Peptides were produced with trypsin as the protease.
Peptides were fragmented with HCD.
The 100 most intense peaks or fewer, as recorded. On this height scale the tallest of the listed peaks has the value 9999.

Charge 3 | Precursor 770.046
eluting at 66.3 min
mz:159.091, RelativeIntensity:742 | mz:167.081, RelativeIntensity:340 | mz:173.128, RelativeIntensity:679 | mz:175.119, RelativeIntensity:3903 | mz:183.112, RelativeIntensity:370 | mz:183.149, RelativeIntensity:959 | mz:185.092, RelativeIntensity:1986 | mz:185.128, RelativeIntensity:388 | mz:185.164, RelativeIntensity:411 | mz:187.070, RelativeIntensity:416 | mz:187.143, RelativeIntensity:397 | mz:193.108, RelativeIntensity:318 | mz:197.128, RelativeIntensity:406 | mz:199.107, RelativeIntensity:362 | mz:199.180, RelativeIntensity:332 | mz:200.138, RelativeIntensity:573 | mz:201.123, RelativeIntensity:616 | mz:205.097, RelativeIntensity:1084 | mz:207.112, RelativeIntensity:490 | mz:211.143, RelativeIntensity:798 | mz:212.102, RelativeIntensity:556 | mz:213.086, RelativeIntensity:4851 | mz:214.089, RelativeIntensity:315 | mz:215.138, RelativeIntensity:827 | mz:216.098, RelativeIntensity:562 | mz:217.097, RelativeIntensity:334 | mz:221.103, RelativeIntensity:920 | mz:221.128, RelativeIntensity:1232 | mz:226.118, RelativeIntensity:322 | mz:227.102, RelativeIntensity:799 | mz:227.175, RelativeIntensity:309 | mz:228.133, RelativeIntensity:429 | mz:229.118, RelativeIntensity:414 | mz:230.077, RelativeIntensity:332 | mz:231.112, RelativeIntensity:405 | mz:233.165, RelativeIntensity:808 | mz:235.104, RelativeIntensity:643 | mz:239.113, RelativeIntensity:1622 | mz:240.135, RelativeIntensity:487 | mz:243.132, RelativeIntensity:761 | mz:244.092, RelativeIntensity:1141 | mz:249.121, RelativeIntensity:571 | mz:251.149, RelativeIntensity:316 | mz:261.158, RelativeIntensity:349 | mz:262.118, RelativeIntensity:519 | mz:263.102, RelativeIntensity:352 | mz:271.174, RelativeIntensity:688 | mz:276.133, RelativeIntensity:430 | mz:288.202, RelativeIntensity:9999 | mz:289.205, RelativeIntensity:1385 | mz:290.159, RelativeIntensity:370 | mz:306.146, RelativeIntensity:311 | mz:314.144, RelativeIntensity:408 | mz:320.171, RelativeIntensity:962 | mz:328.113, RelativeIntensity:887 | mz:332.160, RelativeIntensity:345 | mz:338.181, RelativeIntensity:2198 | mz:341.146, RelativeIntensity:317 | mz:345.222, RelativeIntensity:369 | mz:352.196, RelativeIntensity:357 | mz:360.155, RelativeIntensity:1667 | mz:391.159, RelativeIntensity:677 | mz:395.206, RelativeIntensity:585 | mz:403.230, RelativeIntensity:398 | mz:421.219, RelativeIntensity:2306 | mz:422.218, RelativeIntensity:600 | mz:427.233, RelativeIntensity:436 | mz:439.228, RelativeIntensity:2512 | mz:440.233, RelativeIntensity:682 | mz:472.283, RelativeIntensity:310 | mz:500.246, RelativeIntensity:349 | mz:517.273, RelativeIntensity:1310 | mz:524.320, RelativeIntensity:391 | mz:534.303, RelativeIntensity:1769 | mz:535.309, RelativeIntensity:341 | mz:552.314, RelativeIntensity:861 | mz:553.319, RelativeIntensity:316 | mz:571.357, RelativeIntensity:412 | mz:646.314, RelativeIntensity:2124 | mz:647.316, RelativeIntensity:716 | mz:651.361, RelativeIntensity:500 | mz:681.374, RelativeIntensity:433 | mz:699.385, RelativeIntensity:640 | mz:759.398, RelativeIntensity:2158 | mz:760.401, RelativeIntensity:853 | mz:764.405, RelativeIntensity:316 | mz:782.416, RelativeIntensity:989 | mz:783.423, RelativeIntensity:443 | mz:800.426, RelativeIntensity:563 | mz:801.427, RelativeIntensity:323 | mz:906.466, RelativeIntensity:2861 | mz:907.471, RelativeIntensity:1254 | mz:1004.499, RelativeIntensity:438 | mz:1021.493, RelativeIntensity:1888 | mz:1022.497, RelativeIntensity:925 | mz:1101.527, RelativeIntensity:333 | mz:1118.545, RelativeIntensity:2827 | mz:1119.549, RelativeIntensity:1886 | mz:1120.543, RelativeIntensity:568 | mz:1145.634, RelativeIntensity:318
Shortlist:
1) SIHTIFTFGADPDFLENDIR (99%)
Monoisotopic mass: 2307.1172 Da
Intensity explained: 84%
Backbone bonds with an ion: 15 of 19
Order not fixed by the main ion series: S1-I2, F8-D11
Annotation: 288.202: y2, 213.086: int. DP, 175.119: y1, 906.466: y7, 1118.545: y9, 439.228: b4, 421.219: b4-H2O, 338.181: b3, 759.398: y6, 646.314: y5, 185.092: int. DP-CO, 1021.493: y8, 1119.549: y9 isotope, 534.303: b5-H2O, 360.155: int. PDF, 239.113: int. HT, 289.205: y2 isotope, 517.273: y4, 907.471: y7 isotope, 221.128: int. FT-CO, 244.092: int. EN, 205.097: int. FG, 782.416: b7-H2O, 320.171: b3-H2O, 1022.497: y8 isotope, 221.103: int. HT-H2O, 328.113: int. DPD, 552.314: b5, 760.401: y6 isotope, 215.138: int. TI, 233.165: int. IF-CO, 243.132: int. LE, 647.316: y5 isotope, 271.174: y2-NH3, 440.233: b4 isotope, 173.128: a2, 391.159: int. FGAD, 699.385: b6, 201.123: b2, 422.218: b4-H2O isotope, 249.121: int. FT, 1120.543: y9 2nd isotope, 800.426: b7, 216.098: int. EN-CO, 783.423: b7-H2O isotope, 681.374: b6-H2O, 276.133: int. FGA, 187.070: int. AD, 229.118: int. DI, 197.128: int. TI-H2O, 231.112: int. FT-H2O, 403.230: y3, 187.143: int. TI-CO, 524.320: a5, 183.112: b2-H2O, 352.196: int. IHT, 263.102: int. DF, 261.158: int. IF, 500.246: y4-NH3, 535.309: b5-H2O isotope, 1101.527: y9-NH3, 230.077: int. ND, 801.427: b7 isotope, 341.146: int. GADP, 251.149: int. IH, 553.319: b5 isotope, 214.089: int. DP isotope, 306.146: int. TFG